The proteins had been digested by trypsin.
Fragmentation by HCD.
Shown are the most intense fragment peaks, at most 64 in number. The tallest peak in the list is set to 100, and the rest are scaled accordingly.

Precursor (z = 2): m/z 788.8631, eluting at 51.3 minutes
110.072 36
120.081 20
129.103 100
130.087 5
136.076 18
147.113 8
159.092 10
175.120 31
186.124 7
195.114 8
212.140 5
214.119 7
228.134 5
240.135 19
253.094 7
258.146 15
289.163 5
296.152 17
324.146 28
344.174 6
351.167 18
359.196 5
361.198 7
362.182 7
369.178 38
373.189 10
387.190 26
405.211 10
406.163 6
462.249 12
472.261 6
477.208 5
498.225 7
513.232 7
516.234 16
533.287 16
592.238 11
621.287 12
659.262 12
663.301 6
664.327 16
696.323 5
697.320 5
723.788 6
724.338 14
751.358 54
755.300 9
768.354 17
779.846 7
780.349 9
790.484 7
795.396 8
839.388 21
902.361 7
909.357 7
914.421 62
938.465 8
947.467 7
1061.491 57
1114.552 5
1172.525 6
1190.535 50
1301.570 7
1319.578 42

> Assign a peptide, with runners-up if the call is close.
[Acetyl]-SKEEFYSMATWR
Confidence: near certain

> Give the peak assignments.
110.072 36 ?
120.081 20 imm F
129.103 100 ?
130.087 5 ?
136.076 18 imm Y
147.113 8 ?
159.092 10 imm W
175.120 31 y1
186.124 7 ?
195.114 8 ?
212.140 5 ?
214.119 7 ?
228.134 5 ?
240.135 19 b2-H2O
253.094 7 ?
258.146 15 b2
289.163 5 ?
296.152 17 ?
324.146 28 ?
344.174 6 y2-NH3
351.167 18 ?
359.196 5 a3
361.198 7 y2
362.182 7 ?
369.178 38 b3-H2O
373.189 10 ?
387.190 26 b3
405.211 10 ?
406.163 6 EEF internal
462.249 12 y3
472.261 6 ?
477.208 5 ?
498.225 7 b4-H2O
513.232 7 ?
516.234 16 b4
533.287 16 y4
592.238 11 ?
621.287 12 ?
659.262 12 ?
663.301 6 b5
664.327 16 y5
696.323 5 ?
697.320 5 ?
723.788 6 ?
724.338 14 y11^2
751.358 54 y6
755.300 9 ?
768.354 17 ?
779.846 7 ?
780.349 9 prec-NH3^2
790.484 7 ?
795.396 8 ?
839.388 21 ?
902.361 7 ?
909.357 7 ?
914.421 62 y7
938.465 8 ?
947.467 7 ?
1061.491 57 y8
1114.552 5 ?
1172.525 6 y9-H2O
1190.535 50 y9
1301.570 7 y10-H2O
1319.578 42 y10

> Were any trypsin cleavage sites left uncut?
Yes, 1: after K2.

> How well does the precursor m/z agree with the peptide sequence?
From the calculated m/z, 788.8587, an error of +5.6 ppm follows.

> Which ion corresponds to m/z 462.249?
The signal at m/z 462.249 is annotated y3: the last 3 residues (TWR), charge 1+.